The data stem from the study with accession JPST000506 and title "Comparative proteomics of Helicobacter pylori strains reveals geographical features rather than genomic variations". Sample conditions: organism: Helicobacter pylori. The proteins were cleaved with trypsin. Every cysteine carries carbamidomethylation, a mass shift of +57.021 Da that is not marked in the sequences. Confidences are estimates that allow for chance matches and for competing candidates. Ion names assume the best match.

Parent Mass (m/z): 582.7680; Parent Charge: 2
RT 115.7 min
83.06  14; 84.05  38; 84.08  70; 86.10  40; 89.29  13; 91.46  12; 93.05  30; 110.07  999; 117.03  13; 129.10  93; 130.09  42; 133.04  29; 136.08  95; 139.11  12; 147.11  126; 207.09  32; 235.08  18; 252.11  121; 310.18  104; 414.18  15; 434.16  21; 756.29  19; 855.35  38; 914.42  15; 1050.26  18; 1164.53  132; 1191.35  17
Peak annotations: {"y1": 147.11, "y2": 310.18, "b2": 252.11, "b6": 756.29, "b7": 855.35, "y1-18": 129.10, "y1-17": 130.09, "b2-17": 235.08, "precursor": 1164.53, "int. CLC": 434.16, "immonium K-17": 84.08, "immonium L/I": 86.10, "immonium H": 110.07, "immonium C(cam)": 133.04, "immonium Y": 136.08}
ID: HNACLCVYK (98%)
Formula: C49H77N15O14S2
Backbone bonds with an ion: 4 of 8